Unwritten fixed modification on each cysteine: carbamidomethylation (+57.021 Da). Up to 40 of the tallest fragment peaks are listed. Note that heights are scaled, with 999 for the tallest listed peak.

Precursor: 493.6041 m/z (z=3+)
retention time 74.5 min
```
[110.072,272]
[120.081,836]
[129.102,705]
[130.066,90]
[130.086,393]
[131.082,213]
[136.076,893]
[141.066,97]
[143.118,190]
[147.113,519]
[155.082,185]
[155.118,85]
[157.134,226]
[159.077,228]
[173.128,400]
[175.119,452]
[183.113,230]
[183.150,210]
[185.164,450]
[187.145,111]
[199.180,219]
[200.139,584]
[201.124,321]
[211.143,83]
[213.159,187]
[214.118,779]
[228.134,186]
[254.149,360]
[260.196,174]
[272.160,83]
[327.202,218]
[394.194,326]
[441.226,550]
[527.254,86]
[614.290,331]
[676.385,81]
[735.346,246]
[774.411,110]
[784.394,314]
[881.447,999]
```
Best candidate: ASIVNLPGISGHADK, probability 99%
Theoretical neutral mass: 1477.7889 Da; Precursor error: +1.1 ppm; Share of listed intensity explained: 41%; Neutral mass: 1477.790 Da; Stretches of unproven order: A1-S2, V4-L6, G8-I9, G11-D14
Peaks accounted for:
```
[110.072,272] imm(H)
[120.081,836] ?
[129.102,705] y(1)-H2O
[130.066,90] ?
[130.086,393] y(1)-NH3
[131.082,213] a(2)
[136.076,893] ?
[141.066,97] b(2)-H2O
[143.118,190] ?
[147.113,519] y(1)
[155.082,185] ?
[155.118,85] ?
[157.134,226] ?
[159.077,228] b(2)
[173.128,400] ?
[175.119,452] ?
[183.113,230] ?
[183.150,210] ?
[185.164,450] ?
[187.145,111] ?
[199.180,219] ?
[200.139,584] ?
[201.124,321] ?
[211.143,83] ?
[213.159,187] ?
[214.118,779] ?
[228.134,186] ?
[254.149,360] b(3)-H2O
[260.196,174] ?
[272.160,83] b(3)
[327.202,218] internal IVN
[394.194,326] ?
[441.226,550] y(9)²⁺
[527.254,86] y(5)
[614.290,331] y(6)
[676.385,81] ?
[735.346,246] ?
[774.411,110] ?
[784.394,314] y(8)
[881.447,999] y(9)
```

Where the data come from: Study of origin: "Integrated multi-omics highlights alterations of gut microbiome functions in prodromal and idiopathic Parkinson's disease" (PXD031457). Recorded for this sample: organism: human gut metagenome; material: feces. The protease here was trypsin. The mass spectrometer was Q Exactive HF.